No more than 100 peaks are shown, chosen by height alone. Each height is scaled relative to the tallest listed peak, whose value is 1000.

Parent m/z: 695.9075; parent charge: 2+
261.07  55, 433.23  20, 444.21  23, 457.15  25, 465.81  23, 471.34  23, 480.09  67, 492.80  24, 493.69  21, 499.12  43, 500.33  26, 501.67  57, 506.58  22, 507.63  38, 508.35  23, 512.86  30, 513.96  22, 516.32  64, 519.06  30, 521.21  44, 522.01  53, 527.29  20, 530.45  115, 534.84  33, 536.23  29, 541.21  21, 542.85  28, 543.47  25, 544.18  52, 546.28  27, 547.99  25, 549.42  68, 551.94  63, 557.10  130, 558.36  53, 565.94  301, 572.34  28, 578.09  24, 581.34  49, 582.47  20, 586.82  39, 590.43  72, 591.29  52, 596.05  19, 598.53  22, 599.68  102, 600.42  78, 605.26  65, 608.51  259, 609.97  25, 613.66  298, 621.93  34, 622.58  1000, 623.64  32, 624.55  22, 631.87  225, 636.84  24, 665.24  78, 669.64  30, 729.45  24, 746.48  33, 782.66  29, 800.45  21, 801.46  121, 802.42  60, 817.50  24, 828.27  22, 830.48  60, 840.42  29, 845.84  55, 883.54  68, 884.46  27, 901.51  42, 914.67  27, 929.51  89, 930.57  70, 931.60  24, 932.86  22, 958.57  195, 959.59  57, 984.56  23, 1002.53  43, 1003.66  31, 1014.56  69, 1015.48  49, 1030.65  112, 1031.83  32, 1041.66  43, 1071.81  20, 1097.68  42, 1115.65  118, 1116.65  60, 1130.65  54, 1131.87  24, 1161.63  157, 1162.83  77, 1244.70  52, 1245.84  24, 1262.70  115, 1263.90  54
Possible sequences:
  KTMTKRVLTALE | 99%
Mods: none; Calculated mass: 1389.8014 Da; Precursor error: -0.7 ppm; Intensity explained: 46%; Bonds covered: 11 of 11; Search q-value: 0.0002; From protein: Fructose-bisphosphate aldolase (fba1, P36580); Position in protein: 339-350; Neutral mass: 1389.800 Da
Peak annotations: 261.07 is y2 | 433.23 is y4 | 444.21 is b4-H2O | 530.45 is b9²⁺ | 546.28 is y5 | 565.94 is b10²⁺ | 572.34 is b5-H2O | 622.58 is b11²⁺ | 631.87 is y11²⁺ | 729.45 is b6-NH3 | 746.48 is b6 | 801.46 is y7 | 802.42 is y7+i | 929.51 is y8 | 958.57 is b8 | 959.59 is b8+i | 1030.65 is y9 | 1031.83 is y9+i | 1041.66 is b9-H2O | 1130.65 is b10 | 1161.63 is y10 | 1162.83 is y10+i | 1244.70 is y11-H2O | 1245.84 is y11-H2O+i | 1262.70 is y11

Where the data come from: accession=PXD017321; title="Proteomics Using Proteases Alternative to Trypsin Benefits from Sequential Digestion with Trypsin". The sample was sourced from Schizosaccharomyces pombe OY26. Experimental condition: strain: oy26; material: whole cell lysate; extract: in-gel digest with GluC. Proteolytic enzyme: Glu-C. The instrument in this experiment was LTQ Orbitrap Elite; ions were fragmented by CID. Fragment masses are of low resolution, good to about 0.5 m/z.